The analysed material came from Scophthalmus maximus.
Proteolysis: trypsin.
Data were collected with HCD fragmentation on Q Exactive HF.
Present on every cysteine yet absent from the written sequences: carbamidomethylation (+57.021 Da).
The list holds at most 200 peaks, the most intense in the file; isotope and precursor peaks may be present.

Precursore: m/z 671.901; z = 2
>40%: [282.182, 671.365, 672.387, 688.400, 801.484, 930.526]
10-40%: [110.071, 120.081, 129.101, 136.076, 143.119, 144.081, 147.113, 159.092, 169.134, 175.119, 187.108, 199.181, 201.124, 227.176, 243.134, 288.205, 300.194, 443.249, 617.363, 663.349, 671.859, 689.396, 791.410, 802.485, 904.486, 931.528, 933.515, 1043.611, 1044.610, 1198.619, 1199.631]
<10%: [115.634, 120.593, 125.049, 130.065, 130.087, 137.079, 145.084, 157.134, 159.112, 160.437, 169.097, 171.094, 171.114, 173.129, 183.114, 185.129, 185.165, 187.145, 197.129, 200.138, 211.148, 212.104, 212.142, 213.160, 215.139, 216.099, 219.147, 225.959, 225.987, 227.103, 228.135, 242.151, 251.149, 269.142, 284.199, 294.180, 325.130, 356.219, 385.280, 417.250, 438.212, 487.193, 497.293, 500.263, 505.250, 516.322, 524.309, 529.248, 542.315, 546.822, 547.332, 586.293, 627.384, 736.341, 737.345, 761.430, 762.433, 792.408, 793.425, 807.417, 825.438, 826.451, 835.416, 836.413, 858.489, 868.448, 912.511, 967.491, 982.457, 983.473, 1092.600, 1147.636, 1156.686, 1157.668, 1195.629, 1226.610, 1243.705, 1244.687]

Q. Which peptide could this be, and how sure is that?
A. VSLIEIATVELR [0.99]

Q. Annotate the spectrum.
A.
y1	175.119
y2	288.205
y3	417.250
y4	516.322
y5	617.363
y6	688.400
y7	801.484
y8	930.526
y9	1043.611
y10	1156.686
y11	1243.705
b2	187.108
b3	300.194
b5	542.315
y8-H2O	912.511
b2-H2O	169.097
b3-H2O	282.182
b5-H2O	524.309
a2	159.112
LIE internal	356.219
SLIE internal	443.249
y7 iso1	802.485
y8 iso1	931.528
y9 iso1	1044.610

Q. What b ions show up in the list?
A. b2, b3 and b5.

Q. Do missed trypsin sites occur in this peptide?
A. No missed cleavages.

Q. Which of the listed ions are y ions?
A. y1, y2, y3, y4, y5, y6, y7, y8, y9, y10 and y11.

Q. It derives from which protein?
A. Protein 4.1 (LOC118302716, A0A8D2ZDX0), residues 1526 to 1537.